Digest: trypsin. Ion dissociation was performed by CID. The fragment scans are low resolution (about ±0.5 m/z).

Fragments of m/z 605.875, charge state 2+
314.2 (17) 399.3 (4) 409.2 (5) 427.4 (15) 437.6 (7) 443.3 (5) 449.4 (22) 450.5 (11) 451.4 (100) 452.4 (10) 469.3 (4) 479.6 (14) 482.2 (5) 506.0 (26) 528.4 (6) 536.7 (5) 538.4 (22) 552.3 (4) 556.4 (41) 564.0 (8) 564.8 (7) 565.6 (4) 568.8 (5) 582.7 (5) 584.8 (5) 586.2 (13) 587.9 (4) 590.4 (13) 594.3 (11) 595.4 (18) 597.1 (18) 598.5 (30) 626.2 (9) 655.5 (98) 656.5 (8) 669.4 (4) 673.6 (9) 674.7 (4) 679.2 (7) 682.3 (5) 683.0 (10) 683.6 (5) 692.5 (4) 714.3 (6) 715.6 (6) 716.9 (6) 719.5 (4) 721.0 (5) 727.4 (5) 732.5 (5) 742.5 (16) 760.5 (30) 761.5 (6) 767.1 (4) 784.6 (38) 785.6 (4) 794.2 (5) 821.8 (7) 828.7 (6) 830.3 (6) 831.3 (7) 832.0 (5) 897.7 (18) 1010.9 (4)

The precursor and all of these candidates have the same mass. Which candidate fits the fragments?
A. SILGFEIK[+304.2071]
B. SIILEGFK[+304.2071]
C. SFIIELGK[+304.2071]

B

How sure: 0.99
Peak annotations: 451.4 y1; 655.5 y3; 556.4 b5; 784.6 y4; 598.5 y2; 760.5 b7; 506.0 y6(2+); 538.4 b5-18; 449.4 y5(2+); 597.1 parent-18(2+); 595.4 b6-18; 897.7 y5; 314.2 b3; 742.5 b7-18; 427.4 b4; 452.4 y1 13C; 656.5 y3 13C; 528.4 a5; 761.5 b7 13C; 785.6 y4 13C